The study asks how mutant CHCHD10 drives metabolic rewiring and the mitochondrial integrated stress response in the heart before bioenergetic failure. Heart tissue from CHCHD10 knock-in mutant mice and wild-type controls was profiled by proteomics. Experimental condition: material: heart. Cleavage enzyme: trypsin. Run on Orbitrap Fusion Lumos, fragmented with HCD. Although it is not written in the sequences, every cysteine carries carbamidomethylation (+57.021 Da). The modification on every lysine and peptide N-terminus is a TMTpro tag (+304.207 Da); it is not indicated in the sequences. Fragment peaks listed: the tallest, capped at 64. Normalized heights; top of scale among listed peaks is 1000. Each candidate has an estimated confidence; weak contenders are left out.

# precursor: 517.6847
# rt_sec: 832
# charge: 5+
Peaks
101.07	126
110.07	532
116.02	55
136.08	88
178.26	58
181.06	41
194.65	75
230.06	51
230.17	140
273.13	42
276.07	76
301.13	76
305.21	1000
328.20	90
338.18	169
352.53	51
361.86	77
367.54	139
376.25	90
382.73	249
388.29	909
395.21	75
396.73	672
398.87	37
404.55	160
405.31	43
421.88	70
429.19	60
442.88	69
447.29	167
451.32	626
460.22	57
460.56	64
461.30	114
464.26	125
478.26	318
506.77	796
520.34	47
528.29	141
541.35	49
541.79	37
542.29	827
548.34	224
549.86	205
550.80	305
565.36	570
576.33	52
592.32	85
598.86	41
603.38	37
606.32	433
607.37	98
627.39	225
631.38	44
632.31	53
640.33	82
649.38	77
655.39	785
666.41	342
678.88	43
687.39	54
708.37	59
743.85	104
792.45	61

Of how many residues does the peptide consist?
Length: 15 residues.

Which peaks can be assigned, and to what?
y1 451.32; y2 565.36; y3 666.41; y4++ 549.86; y5++ 607.37; y6++ 687.39; b1 376.25; b2 447.29; b4 655.39; b4++ 328.20; b5 792.45; b5++ 396.73; b6++ 478.26; b7++ 506.77; b7+++ 338.18; b8++ 542.29; b8+++ 361.86; b9++ 606.32; b9+++ 404.55; b11++ 743.85; b12+++ 640.33; y2-NH3 548.34; y3-NH3 649.38; y4-NH3++ 541.35; y5-NH3++ 598.86; y6-NH3++ 678.88; a4 627.39; internal-HY-CO 273.13; internal-CD 276.07; internal-HY 301.13; internal-HYGA 429.19; internal-CDK 708.37; Q immonium 101.07; H immonium 110.07; Y immonium 136.08; cleaved tag 305.21

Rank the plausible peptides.
1. AAAHHYGAQCDKTNK - firm

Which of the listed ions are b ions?
b1, b2, b4, b5, b6, b7, b8, b9, b11 and b12.

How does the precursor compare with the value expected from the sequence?
A theoretical m/z of 517.6832 puts the error at +2.8 ppm.